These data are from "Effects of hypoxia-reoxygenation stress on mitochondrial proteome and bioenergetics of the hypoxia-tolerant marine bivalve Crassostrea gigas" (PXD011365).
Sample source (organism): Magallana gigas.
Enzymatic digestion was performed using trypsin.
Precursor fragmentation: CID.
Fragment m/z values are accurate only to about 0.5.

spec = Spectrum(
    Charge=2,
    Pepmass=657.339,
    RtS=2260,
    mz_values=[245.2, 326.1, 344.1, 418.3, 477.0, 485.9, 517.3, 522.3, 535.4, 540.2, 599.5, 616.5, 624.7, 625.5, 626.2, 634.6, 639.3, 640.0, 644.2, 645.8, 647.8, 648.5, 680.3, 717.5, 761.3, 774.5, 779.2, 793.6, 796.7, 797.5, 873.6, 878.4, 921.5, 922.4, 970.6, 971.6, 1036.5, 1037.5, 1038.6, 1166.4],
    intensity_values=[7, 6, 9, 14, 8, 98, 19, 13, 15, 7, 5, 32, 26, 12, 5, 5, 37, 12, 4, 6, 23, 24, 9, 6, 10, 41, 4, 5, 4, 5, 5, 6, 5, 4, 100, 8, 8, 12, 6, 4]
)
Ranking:
1. EDVPVGTVVENR	very strong
Mods: none
Backbone bonds with an ion: 8 of 11
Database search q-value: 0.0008
Species: Magallana gigas
Precursor neutral mass: 1312.663 Da
Order taken from the database: E1-D2, E10-R12
Ion assignments: 970.6: y9, 485.9: y9++, 774.5: y7, 616.5: y5, 648.5: p-H2O++, 517.3: y4, 535.4: y10++, 418.3: y3, 522.3: b5-H2O, 680.3: b7-H2O, 344.1: b3, 477.0: y9-H2O++, 971.6: y9 isotope, 245.2: b2, 717.5: y6, 326.1: b3-H2O, 873.6: y8, 797.5: b8, 599.5: y5-NH3